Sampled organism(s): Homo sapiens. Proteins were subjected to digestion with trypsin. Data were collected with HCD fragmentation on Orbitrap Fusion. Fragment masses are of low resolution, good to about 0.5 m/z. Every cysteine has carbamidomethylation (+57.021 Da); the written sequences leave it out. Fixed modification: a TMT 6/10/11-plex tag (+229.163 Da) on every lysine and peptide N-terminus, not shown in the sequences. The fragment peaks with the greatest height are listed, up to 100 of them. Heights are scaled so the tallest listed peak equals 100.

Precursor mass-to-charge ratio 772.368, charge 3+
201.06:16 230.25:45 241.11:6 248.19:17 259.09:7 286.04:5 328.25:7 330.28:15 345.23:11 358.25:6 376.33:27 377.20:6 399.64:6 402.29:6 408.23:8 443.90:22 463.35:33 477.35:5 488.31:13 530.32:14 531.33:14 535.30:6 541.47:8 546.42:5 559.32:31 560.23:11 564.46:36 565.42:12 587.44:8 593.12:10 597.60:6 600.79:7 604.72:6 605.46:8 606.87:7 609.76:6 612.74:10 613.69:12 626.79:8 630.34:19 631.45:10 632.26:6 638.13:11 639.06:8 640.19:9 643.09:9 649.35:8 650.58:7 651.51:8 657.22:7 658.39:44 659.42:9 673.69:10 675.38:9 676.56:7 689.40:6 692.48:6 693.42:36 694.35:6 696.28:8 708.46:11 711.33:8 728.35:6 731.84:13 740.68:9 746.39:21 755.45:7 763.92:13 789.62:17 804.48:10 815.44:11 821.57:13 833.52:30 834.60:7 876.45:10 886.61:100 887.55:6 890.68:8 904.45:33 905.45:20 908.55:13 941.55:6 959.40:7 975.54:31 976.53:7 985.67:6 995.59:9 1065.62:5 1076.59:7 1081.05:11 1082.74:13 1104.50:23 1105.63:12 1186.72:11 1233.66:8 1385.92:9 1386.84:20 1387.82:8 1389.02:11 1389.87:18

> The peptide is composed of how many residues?
It contains 18 residues.

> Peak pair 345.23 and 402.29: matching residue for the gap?
Gap of 57.06 observed, consistent with residue mass 57.02 for glycine (G).

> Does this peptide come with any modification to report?
Nope.

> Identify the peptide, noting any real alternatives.
DGQTDSAAEESSSQETSK - 99%

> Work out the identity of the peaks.
y3: 564.46
y4: 693.42
b7: 904.45
y2: 463.35
b8: 975.54
b6: 833.52
y1: 376.33
b9: 1104.50
b5: 746.39
b7 iso1: 905.45
b3: 530.32
y5: 821.57
y6: 908.55
b9 iso1: 1105.63
y3 iso1: 565.42
b6-18: 815.44
b1: 345.23
b15^2 or a7: 876.45
y5-17: 804.48
y4-18: 675.38
y7: 995.59
b10: 1233.66
b6 iso1: 834.60
b8 iso1: 976.53
b2: 402.29
y4 iso1: 694.35
y1 iso1: 377.20
y1-18: 358.25
b5-18: 728.35
y3-18: 546.42
y8-17: 1065.62

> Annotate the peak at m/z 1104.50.
You are looking at b9 at m/z 1104.50, which corresponds to the first 9 residues (DGQTDSAAE), charge 1+.

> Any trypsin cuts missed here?
None present.

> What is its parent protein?
Peregrin (BRPF1, P55201), residues 855 to 872.

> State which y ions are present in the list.
y1, y2, y3, y4, y5, y6 and y7.